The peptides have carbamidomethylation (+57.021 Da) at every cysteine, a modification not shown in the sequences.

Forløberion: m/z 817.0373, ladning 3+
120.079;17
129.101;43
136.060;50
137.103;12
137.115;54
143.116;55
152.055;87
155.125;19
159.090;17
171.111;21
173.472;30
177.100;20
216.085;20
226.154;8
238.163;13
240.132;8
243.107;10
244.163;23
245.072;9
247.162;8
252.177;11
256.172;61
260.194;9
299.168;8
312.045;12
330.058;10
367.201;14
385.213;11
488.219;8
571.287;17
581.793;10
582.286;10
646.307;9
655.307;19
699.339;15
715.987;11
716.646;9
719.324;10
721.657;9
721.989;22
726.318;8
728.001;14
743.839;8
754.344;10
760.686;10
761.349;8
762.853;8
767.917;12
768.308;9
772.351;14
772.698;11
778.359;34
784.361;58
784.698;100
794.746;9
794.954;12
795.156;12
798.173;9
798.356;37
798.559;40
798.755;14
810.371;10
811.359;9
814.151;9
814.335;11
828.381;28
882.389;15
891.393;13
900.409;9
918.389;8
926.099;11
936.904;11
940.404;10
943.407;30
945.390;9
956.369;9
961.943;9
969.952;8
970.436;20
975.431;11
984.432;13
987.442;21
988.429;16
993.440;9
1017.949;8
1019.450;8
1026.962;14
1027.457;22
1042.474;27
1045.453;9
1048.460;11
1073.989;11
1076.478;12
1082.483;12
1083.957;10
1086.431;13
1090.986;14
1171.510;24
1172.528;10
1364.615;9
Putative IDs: {"AVQNSS[Phospho]R[Label:13C(6)15N(4)]HDGK[Label:13C(6)15N(2)]EVDEGAWETK[Label:13C(6)15N(2)]": "medium, 65%", "AVQNS[Phospho]SR[Label:13C(6)15N(4)]HDGK[Label:13C(6)15N(2)]EVDEGAWETK[Label:13C(6)15N(2)]": "very low, 35%"}
Species: Homo sapiens
Measured neutral mass: 2448.090 Da
Assigned peaks (first sequence): 120.079 -> y2-17(2+) | 137.115 -> y1-18 | 143.116 -> a2 | 155.125 -> y1 | 159.090 -> imm. W | 171.111 -> b2 | 238.163 -> y2-18 | 256.172 -> y2 | 299.168 -> b3 | 367.201 -> y3-18 | 385.213 -> y3 | 571.287 -> y4 | 655.307 -> b12-98(2+) | 699.339 -> y6 | 784.361 -> parent-98(3+) | 784.698 -> parent-98(3+) 13C | 810.371 -> y7-18 | 811.359 -> b14(2+) | 828.381 -> y7 | 943.407 -> y8 | 969.952 -> y17-98(2+) | 975.431 -> y16(2+) | 987.442 -> b9-98 | 988.429 -> b9-98 13C | 1026.962 -> y18-98(2+) | 1027.457 -> y18-98(2+) 13C | 1042.474 -> y9 | 1048.460 -> b19-98(2+) | 1090.986 -> y19-98(2+) | 1171.510 -> y10 | 1172.528 -> y10 13C | 1364.615 -> y12

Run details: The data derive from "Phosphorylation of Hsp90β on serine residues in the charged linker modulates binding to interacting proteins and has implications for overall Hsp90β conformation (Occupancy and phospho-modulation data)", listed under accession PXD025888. The sample was taken from Homo sapiens. Data acquired on Orbitrap Fusion.